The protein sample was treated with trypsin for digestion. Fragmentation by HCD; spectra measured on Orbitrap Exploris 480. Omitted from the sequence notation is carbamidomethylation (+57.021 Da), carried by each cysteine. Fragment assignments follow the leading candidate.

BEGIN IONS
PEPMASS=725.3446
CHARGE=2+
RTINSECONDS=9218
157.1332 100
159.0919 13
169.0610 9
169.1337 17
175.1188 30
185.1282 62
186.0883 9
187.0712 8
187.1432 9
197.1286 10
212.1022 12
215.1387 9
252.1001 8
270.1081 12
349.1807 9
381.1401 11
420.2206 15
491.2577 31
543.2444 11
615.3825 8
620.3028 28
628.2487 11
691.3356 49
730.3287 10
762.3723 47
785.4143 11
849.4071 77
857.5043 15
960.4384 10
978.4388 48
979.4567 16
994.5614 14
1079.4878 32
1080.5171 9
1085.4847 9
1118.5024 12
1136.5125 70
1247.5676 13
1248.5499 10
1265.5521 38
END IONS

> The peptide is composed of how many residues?
It contains 15 residues.

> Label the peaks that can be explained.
{"175.1188": "y1 +R", "349.1807": "y3 +SS", "420.2206": "y4 +A", "491.2577": "y5 +A", "620.3028": "y6 +E", "691.3356": "y7 +A", "762.3723": "y8 +A", "849.4071": "y9 +S", "978.4388": "y10 +E", "1079.4878": "y11 +T", "1136.5125": "y12 +G", "1265.5521": "y13 +E", "185.1282": "b2 +AL", "960.4384": "y10-H2O", "1118.5024": "y12-H2O", "1247.5676": "y13-H2O", "1248.5499": "y13-NH3", "157.1332": "a2", "169.0610": "internal EG-H2O", "187.0712": "internal EG"}

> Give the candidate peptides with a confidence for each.
* ALEGTESAAEAASSR | 0.99

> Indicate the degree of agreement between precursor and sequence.
That is an error of +0.2 ppm, since the calculated m/z is 725.3444.

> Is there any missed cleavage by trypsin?
Count: 0.

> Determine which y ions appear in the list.
y1, y3, y4, y5, y6, y7, y8, y9, y10, y11, y12 and y13.

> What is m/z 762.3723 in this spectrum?
The signal at m/z 762.3723 corresponds to y8, namely the last 8 residues (AAEAASSR), charge 1+.